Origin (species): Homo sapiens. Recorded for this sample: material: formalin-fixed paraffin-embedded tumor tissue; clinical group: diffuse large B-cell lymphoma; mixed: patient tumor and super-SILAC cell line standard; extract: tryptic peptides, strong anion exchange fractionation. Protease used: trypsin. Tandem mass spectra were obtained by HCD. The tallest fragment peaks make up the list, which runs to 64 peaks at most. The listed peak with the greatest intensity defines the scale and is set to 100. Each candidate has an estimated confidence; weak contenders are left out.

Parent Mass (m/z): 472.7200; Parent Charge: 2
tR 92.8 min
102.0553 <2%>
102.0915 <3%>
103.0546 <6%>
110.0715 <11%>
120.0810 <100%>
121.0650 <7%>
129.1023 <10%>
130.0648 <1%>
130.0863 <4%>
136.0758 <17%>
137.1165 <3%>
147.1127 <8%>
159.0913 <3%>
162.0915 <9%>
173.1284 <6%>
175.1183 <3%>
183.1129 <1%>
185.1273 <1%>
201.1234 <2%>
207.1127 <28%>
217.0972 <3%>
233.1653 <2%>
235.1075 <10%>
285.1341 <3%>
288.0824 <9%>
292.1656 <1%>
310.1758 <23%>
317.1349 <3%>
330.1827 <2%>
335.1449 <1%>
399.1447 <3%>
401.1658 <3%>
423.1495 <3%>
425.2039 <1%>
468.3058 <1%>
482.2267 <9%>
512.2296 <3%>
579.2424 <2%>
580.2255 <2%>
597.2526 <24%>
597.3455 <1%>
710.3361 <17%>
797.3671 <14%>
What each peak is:
m/z 147.1127: y1 +K
m/z 310.1758: y2 +Y
m/z 425.2039: y3 +D
m/z 482.2267: y4 +G
m/z 597.2526: y5 +N[Deamidated]
m/z 710.3361: y6 +L
m/z 797.3671: y7 +S
m/z 235.1075: b2 +FS
m/z 129.1023: y1-18
m/z 130.0863: y1-17
m/z 292.1656: y2-18
m/z 579.2424: y5-18
m/z 580.2255: y5-17
m/z 217.0972: b2-18
m/z 330.1827: b3-18
m/z 207.1127: a2
m/z 173.1284: int. SL-28
m/z 183.1129: int. SL-18
m/z 201.1234: int. SL
m/z 288.0824: int. N[Deamidated]GD
m/z 401.1658: int. LN[Deamidated]GD
m/z 120.0810: F immonium
m/z 136.0758: Y immonium
Potential peptides:
1) FSLN[Deamidated]GDYK, 0.99
Elemental formula: C43H61N9O15; Monoisotopic mass: 943.4287 Da; Mass error: -3.5 ppm; Backbone bonds with an ion: 7 of 7; Organism: Homo sapiens